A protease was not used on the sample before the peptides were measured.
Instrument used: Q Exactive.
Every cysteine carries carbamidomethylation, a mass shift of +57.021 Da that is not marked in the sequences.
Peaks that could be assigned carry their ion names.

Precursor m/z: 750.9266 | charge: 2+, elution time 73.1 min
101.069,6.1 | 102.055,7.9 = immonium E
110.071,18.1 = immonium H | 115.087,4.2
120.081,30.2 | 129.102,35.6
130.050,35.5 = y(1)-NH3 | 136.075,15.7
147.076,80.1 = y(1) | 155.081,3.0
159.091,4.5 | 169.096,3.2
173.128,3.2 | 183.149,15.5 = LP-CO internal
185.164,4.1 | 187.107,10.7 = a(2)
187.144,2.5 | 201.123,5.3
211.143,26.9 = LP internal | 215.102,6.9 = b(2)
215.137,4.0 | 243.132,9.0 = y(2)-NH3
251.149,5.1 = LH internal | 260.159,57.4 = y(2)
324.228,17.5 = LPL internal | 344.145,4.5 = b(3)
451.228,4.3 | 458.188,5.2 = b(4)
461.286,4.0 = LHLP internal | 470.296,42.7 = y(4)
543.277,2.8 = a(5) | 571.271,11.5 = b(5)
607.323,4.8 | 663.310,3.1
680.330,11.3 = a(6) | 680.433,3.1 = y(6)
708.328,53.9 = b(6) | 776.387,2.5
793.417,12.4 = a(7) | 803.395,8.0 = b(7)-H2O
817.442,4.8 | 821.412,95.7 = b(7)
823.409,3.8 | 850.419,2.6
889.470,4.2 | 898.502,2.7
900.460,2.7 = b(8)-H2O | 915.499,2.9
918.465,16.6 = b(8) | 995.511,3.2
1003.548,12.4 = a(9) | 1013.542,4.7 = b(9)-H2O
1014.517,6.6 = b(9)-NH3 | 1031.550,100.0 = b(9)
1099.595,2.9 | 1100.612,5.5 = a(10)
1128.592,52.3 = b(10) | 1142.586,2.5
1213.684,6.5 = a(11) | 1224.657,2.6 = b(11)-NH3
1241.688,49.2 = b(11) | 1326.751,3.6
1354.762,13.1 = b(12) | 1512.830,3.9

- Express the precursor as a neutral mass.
  1499.839 Da, calculated as (m/z − 1.00728) × 2.

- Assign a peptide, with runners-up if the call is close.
  DVENLHLPLPLLQ 99%

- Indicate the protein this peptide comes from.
  Beta-casein (CSN2, P02666, Bos taurus), residues 144 to 156.

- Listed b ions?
  b2, b3, b4, b5, b6, b7, b8, b9, b10, b11 and b12.